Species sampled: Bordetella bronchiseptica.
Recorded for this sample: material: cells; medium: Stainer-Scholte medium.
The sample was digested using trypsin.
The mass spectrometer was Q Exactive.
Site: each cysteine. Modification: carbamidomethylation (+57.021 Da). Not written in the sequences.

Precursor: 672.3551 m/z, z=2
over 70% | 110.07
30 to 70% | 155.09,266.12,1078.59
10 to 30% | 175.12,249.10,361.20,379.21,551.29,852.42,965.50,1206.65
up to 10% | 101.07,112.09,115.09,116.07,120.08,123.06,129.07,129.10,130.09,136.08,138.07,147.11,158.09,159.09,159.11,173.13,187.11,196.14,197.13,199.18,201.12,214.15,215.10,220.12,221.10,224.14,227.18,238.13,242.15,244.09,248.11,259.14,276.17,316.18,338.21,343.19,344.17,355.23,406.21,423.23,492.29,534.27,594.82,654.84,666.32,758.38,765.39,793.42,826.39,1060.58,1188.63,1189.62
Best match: HQLLSVDQFTR
ID confidence: near certain, 99%
Mods: none | Calculated monoisotopic mass: 1342.6993 Da | Explained intensity: 81% | Taxon: Bordetella bronchiseptica | Neutral mass: 1342.696 Da
Explained peaks: 101.07 -> Imm-Q, 110.07 -> Imm-H, 112.09 -> Imm-R-NH3, 120.08 -> Imm-F, 158.09 -> y1-NH3, 159.11 -> internal SV-CO, 173.13 -> internal LS-CO, 175.12 -> y1, 187.11 -> internal SV, 199.18 -> internal LL-CO, 201.12 -> internal LS, 214.15 -> internal QL-CO, 215.10 -> internal VD, 227.18 -> internal LL, 238.13 -> a2, 242.15 -> internal QL, 244.09 -> internal DQ, 248.11 -> b2-H2O, 249.10 -> b2-NH3, 259.14 -> y2-NH3, 266.12 -> b2, 276.17 -> y2, 355.23 -> internal QLL, 361.20 -> b3-H2O, 379.21 -> b3, 406.21 -> y3-NH3, 423.23 -> y3, 492.29 -> b4, 534.27 -> y4-NH3, 551.29 -> y4, 594.82 -> y10-H2O²⁺, 666.32 -> y5, 765.39 -> y6, 793.42 -> b7, 852.42 -> y7, 965.50 -> y8, 1060.58 -> y9-H2O, 1078.59 -> y9, 1188.63 -> y10-H2O, 1189.62 -> y10-NH3, 1206.65 -> y10